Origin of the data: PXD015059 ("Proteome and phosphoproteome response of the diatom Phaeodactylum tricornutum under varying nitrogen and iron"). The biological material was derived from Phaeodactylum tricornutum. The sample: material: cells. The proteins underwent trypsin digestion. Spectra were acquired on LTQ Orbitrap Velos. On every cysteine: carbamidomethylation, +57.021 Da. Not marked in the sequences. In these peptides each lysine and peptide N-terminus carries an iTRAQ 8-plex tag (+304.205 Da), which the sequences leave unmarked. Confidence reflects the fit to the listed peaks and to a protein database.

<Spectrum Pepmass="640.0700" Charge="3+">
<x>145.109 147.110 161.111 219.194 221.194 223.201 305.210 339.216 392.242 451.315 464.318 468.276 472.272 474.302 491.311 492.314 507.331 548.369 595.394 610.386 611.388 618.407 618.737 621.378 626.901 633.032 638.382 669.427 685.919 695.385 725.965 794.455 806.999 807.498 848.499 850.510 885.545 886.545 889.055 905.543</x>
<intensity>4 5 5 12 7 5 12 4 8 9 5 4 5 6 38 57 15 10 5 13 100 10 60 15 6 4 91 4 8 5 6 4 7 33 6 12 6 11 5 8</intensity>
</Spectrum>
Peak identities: 305.210 (tag ion), 451.315 (y1), 468.276 (b1), 507.331 (b3++), 548.369 (y2), 618.737 (precursor-CH4SO+++), 669.427 (y6++), 685.919 (b6++), 725.965 (y7++), 905.543 (y5)
Best candidate: YIKPM(ox)LPK, probable, 90%
PTMs: oxidation on M5
Precursor error: -0.4 ppm
Explained intensity: 22%
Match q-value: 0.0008
Protein: Mg-protoporphyrin IX chelatase (PHATRDRAFT_50740, B7FTA2)
Location: 530-537
Measured neutral mass: 1917.188 Da